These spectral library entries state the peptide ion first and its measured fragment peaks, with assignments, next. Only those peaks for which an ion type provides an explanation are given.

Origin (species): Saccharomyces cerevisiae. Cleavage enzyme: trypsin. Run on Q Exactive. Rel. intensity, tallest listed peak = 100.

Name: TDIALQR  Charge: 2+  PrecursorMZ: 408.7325
74.060 (23) a1
84.044 (9) Imm-Q-NH3
86.097 (100) Imm-L/I
101.071 (5) Imm-Q
175.118 (19) y1
189.086 (17) a2
217.081 (30) b2
286.151 (6) y2-NH3
416.260 (24) y3
487.295 (61) y4
600.383 (32) y5
Chance of being right: 0.95

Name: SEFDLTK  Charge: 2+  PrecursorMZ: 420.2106
60.045 (37) a1
84.081 (11) Imm-K-NH3
86.096 (44) Imm-L/I
120.081 (24) Imm-F
129.102 (28) y1-H2O
130.086 (8) y1-NH3
147.112 (32) y1
189.086 (100) a2
217.081 (44) b2
248.159 (34) y2
263.102 (9) internal FD
361.241 (12) y3
476.270 (21) y4
623.339 (58) y5
Chance of being right: 0.99

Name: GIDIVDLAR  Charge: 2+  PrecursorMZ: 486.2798
72.081 (8) Imm-V
86.096 (54) Imm-L/I
143.117 (100) a2
171.112 (30) b2
286.138 (31) b3
359.238 (26) y3
474.260 (15) y4
573.331 (56) y5
686.410 (11) y6
801.447 (52) y7
Chance of being right: 0.99

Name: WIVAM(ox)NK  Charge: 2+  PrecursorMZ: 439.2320
72.081 (57) Imm-V
84.081 (35) Imm-K-NH3
86.097 (100) Imm-L/I
87.056 (6) Imm-N
101.107 (3) Imm-K
129.102 (54) y1-H2O
130.086 (14) y1-NH3
147.112 (32) y1
159.091 (25) Imm-W
261.155 (10) y2
272.175 (45) a2
300.169 (3) b2
408.189 (4) y3
415.228 (3) y4-CH4SO
479.226 (11) y4
514.297 (16) y5-CH4SO
578.295 (20) y5
627.378 (3) y6-CH4SO
691.375 (6) y6
Chance of being right: 0.99

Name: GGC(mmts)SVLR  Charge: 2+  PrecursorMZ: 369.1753
60.045 (2) Imm-S
72.081 (25) Imm-V
86.097 (36) Imm-L/I
87.055 (39) a2
112.087 (2) Imm-R-NH3
115.050 (37) b2
158.092 (3) y1-NH3
159.112 (3) internal SV-CO
175.118 (37) y1
179.029 (9) internal GC(mmts)-CO
187.107 (8) internal SV
207.025 (2) internal GC(mmts)
209.039 (8) internal C(mmts)S-CO
219.024 (4) internal C(mmts)S-H2O
228.649 (5) y4-H2O++
237.035 (2) internal C(mmts)S
264.045 (6) b3
271.174 (11) y2-NH3
288.201 (48) y2
336.101 (2) internal C(mmts)SV
387.269 (46) y3
456.289 (2) y4-H2O
474.301 (100) y4
623.295 (27) y5
Chance of being right: 0.99

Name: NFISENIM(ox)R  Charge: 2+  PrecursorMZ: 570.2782
84.044 (13) Imm-E-H2O
86.097 (100) Imm-L/I
87.056 (6) a1
102.055 (2) Imm-E
120.080 (40) Imm-F
175.118 (16) y1
234.123 (58) a2
262.117 (24) b2
375.201 (13) b3
485.281 (3) y4-CH4SO
549.280 (3) y4
678.316 (3) y5
701.357 (65) y6-CH4SO
765.353 (33) y6
814.440 (32) y7-CH4SO
878.431 (16) y7
Chance of being right: 0.95